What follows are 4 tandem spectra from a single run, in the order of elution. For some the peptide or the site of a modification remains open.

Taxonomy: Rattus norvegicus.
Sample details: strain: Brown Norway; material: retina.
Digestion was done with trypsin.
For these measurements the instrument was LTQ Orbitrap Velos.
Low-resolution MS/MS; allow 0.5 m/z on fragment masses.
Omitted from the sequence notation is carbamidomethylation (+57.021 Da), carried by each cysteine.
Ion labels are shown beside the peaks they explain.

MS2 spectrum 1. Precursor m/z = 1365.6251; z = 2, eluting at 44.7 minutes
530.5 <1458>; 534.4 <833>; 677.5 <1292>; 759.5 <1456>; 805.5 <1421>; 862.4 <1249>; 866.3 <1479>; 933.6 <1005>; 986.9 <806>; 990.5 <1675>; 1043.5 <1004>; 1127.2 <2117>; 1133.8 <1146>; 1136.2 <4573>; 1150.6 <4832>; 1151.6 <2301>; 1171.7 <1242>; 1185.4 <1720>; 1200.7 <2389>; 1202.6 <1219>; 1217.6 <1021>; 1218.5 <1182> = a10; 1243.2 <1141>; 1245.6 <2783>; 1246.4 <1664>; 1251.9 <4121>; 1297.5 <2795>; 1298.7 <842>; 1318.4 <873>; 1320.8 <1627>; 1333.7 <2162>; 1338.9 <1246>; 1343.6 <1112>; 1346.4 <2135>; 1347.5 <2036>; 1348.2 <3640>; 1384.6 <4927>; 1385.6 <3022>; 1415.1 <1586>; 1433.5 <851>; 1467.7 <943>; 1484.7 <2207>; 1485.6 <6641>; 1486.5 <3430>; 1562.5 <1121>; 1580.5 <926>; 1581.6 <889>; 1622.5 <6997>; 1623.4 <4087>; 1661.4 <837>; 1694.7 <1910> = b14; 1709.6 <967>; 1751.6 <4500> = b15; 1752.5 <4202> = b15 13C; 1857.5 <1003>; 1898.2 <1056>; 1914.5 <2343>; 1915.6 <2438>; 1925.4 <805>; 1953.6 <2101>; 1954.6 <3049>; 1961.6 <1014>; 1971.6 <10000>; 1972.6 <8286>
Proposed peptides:
1) CMRESCSSTFTSIM[Oxidation]GYLYHVRK via the M+1 peak [25%]
2) AFPEVFNETMMALWEECKPCLK [20%]

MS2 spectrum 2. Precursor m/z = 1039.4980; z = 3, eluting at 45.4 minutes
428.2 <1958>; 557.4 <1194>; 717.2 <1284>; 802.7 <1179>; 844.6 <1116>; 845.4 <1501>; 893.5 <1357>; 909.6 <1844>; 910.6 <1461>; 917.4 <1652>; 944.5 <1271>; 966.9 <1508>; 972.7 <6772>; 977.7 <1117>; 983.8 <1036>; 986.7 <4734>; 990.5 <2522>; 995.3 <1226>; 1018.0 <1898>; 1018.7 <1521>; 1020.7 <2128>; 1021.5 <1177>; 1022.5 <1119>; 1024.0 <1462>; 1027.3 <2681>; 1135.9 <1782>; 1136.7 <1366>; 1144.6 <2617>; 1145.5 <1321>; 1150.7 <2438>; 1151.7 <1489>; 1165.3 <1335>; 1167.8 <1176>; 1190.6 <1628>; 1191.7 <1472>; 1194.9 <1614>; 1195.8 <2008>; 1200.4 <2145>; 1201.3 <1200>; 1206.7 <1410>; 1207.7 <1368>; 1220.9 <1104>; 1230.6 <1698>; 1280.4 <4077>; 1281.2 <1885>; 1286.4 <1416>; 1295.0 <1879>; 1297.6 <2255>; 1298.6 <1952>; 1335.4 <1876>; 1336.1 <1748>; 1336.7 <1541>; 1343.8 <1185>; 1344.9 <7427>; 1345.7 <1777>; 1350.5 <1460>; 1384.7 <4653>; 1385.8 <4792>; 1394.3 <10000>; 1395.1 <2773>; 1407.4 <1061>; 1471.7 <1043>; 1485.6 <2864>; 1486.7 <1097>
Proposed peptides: none found

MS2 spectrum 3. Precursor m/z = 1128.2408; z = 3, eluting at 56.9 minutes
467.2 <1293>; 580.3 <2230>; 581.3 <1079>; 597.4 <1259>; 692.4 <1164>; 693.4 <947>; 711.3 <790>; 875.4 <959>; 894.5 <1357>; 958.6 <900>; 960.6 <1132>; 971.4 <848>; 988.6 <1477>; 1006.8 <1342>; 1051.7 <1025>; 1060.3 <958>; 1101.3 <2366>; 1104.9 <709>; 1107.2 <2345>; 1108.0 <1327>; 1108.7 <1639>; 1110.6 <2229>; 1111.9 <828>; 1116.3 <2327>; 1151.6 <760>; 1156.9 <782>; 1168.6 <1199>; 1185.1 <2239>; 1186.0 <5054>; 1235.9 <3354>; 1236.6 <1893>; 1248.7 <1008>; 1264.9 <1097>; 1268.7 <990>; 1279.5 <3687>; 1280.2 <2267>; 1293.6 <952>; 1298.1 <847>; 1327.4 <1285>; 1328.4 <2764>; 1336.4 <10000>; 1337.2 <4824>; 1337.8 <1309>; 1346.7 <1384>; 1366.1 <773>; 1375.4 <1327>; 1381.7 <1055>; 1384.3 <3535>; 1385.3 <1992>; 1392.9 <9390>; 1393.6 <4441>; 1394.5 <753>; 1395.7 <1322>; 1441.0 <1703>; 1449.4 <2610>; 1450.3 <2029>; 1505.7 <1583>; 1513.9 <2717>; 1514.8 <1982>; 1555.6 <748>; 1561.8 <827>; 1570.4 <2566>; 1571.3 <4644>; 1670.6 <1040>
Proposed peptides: no peptide assigned

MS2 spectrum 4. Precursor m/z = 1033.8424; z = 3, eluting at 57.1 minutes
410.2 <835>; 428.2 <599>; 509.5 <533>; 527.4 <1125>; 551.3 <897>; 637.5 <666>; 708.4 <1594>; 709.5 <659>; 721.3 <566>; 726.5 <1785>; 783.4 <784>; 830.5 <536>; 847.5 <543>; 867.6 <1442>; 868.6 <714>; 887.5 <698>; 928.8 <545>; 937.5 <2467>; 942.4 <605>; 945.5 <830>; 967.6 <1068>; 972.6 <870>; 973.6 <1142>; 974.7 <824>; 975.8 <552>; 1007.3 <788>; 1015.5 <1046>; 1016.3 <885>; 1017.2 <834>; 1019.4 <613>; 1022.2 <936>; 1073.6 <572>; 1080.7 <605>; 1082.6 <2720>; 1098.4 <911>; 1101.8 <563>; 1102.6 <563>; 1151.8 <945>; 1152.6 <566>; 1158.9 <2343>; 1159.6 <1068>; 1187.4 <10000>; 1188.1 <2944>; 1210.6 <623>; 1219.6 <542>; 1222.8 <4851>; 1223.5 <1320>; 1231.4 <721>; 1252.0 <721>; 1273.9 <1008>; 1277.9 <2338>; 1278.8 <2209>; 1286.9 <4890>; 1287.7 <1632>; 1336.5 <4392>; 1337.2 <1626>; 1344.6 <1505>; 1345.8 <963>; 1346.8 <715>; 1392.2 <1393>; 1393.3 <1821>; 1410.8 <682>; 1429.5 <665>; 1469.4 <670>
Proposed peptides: no confident match